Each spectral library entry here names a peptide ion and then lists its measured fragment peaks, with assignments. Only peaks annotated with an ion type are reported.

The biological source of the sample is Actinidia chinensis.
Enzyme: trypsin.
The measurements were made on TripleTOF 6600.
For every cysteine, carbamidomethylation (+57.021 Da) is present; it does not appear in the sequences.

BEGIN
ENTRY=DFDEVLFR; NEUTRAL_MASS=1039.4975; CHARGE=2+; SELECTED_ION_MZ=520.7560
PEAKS
120.082, 6.8 <imm. F>
175.122, 3.0 <y1>
235.108, 60.4 <a2>
245.078, 4.5 <internal-DE>
263.103, 18.1 <b2>
322.184, 8.4 <y2>
378.126, 12.9 <b3>
435.273, 15.9 <y3>
534.339, 16.6 <y4>
663.378, 21.1 <y5>
719.321, 3.0 <b6>
760.405, 4.5 <y6-H2O>
778.406, 100.0 <y6>
END
Conf.: 99%

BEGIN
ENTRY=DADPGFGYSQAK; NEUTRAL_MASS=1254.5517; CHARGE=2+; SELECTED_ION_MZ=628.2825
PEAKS
147.112, 7.2 <y1>
159.078, 14.3 <a2>
187.070, 7.2 <b2>
218.151, 10.7 <y2>
302.100, 25.0 <b3>
368.157, 3.6 <internal-FGY>
477.736, 86.7 <y9(2+)>
596.298, 10.7 <y5>
603.236, 17.9 <b6>
653.333, 32.2 <y6>
800.393, 28.8 <y7>
823.340, 7.2 <b8>
857.422, 28.6 <y8>
954.460, 100.0 <y9>
1069.478, 10.7 <y10>
END
Conf.: 99%

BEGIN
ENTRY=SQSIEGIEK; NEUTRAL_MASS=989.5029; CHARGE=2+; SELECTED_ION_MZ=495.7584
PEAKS
147.113, 1.0 <y1>
188.104, 1.9 <a2>
199.072, 6.1 <b2-NH3>
216.098, 26.6 <b2>
258.144, 1.2 <y2-H2O>
276.154, 2.9 <y2>
285.119, 1.3 <b3-H2O>
303.129, 2.9 <b3>
387.189, 1.3 <internal-SIEG>
398.202, 1.9 <b4-H2O>
443.237, 1.2 <y8-H2O(2+)>
446.261, 4.7 <y4>
452.242, 1.2 <y8(2+)>
486.756, 9.9 <parent-H2O(2+)>
487.248, 11.5 <parent-NH3(2+)>
575.303, 10.3 <y5>
688.388, 12.5 <y6>
757.409, 2.7 <y7-H2O>
775.421, 100.0 <y7>
886.457, 4.2 <y8-NH3>
END
Conf.: 99%

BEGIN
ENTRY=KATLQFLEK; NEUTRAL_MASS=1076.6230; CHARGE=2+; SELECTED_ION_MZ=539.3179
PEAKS
120.079, 12.7 <imm. F>
129.101, 100.0 <y1-H2O>
147.115, 12.7 <y1>
183.114, 6.3 <b2-NH3>
200.137, 8.4 <b2>
258.148, 14.8 <y2-H2O>
530.314, 21.1 <parent-H2O(2+)>
530.807, 66.7 <parent-NH3(2+)>
536.317, 8.4 <y4>
664.373, 8.6 <y5>
689.406, 17.0 <b6>
802.478, 31.7 <b7>
878.500, 88.1 <y7>
931.520, 37.6 <b8>
949.540, 75.9 <y8>
END
Conf.: 99%

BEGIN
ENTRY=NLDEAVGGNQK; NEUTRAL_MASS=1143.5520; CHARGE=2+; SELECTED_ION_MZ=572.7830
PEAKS
147.111, 4.9 <y1>
200.141, 44.1 <a2>
228.136, 22.0 <b2>
343.162, 9.8 <b3>
446.236, 4.9 <y4>
450.218, 4.9 <y9-H2O(2+)>
472.200, 9.9 <b4>
503.258, 39.2 <y5>
543.231, 7.5 <b5>
585.285, 4.9 <y6-NH3>
602.321, 29.4 <y6>
673.354, 9.9 <y7>
802.400, 17.2 <y8>
899.402, 4.9 <y9-H2O>
917.429, 100.0 <y9>
1030.508, 4.9 <y10>
1144.549, 9.1 <parent>
END
Conf.: 99%